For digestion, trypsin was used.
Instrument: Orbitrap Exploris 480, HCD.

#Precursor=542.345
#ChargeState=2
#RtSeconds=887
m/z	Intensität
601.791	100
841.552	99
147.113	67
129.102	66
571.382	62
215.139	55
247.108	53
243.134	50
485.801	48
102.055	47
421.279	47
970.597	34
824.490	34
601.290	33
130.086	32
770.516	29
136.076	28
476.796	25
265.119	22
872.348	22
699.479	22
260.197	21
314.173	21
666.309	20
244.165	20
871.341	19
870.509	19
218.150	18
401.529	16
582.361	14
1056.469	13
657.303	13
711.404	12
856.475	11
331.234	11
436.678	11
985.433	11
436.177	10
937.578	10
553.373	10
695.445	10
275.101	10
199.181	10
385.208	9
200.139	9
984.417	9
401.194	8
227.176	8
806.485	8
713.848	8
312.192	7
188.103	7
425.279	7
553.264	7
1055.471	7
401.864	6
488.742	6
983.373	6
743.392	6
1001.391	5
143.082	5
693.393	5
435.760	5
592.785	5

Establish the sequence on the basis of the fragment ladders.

The precursor, m/z 542.345 with charge state 2+, has neutral mass 1082.675 Da.

y-ion ladder, read starting at the C-terminus, from H2O plus a proton (19.018):
y1 147.113: +128.095 = K
y2 260.197: +113.084 = L/I
y? 571.382: +311.185 = a gap that this step does not resolve
y? 699.479: +128.097 = K
y? 770.516: +71.037 = A
y? 841.552: +71.036 = A
y? 970.597: +129.045 = E
Step from the final y ion to the whole peptide (MH+): 113.09 = L/I

b ladder, starting at 1.007 for a proton, read from the N-terminus:
b2 243.134: +242.127 = possibly E + L/I, or K + N
b3 314.173: +71.039 = A
b4 385.208: +71.035 = A
b? 711.404: +326.196 = a gap that this step does not resolve
b? 824.490: +113.086 = L/I
b? 937.578: +113.088 = L/I
What remains between the final b ion and the whole peptide (MH+, less water)? 128.09 = K

Across the two ladders, b 711.404 to the complement of y 571.382: 198.10 = possibly P + T

Putting the steps together: LEAAK<198.10>LLK. This is not a full sequence. L stands for leucine or isoleucine, which have the same mass.

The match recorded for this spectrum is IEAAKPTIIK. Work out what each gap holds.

198.10: PT, 198.100 by calculation
Calculated mass 1082.670 Da; observed 1082.675 Da.

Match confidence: 0.99
Peak assignments: 102.06 imm. E | 129.10 y1-H2O | 130.09 y1-NH3 | 143.08 internal AA | 147.11 y1 | 199.18 internal II-CO | 200.14 internal AK | 215.14 a2 | 227.18 internal II | 243.13 b2 | 260.20 y2 | 312.19 internal PTI | 314.17 b3 | 385.21 b4 | 421.28 y8++ | 425.28 internal PTII | 476.80 y9-H2O++ | 485.80 y9++ | 553.37 y5-H2O | 571.38 y5 | 693.39 b7-H2O | 699.48 y6 | 711.40 b7 | 770.52 y7 | 806.49 b8-H2O | 824.49 b8 | 841.55 y8 | 937.58 b9 | 970.60 y9